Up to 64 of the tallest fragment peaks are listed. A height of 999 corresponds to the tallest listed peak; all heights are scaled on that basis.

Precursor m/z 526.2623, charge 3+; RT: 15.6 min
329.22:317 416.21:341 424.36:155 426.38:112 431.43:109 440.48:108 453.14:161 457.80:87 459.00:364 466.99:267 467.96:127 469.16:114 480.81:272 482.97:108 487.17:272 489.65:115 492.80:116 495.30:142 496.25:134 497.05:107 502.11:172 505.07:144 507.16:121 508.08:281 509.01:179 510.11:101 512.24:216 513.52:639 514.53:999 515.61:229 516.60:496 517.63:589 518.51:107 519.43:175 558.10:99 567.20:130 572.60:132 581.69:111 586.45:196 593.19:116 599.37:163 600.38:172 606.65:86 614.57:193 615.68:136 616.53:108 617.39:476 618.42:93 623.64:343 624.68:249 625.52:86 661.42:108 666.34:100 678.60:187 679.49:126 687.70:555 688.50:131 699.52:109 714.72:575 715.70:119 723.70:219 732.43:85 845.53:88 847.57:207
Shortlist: {"VKSSQMADLSNSPGR": "90%"}
Mods: none
Chemical formula: C63H109N21O24S
Theoretical neutral mass: 1575.7675 Da
Precursor error: -1.5 ppm
Matched intensity: 19%
Bonds covered: 6 of 14
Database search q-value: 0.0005
Peak annotations: y3 = 329.22; y4 = 416.21; b8^2+ = 424.36; y9^2+ = 459.00; b9^2+ = 480.81; y6 = 617.39; y6 13C = 618.42; b6 = 661.42; b7 = 732.43; y8 = 845.53; b8 = 847.57

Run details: Source organism: Bacillus subtilis subsp. subtilis str. 168. Sample conditions: strain: 168 trp+; material: cells (intracellular proteins); extract: Arg-C digest; method: LTQ Orbitrap Elite, CID. Fragmentation used: CID. Low-resolution MS/MS; allow 0.5 m/z on fragment masses.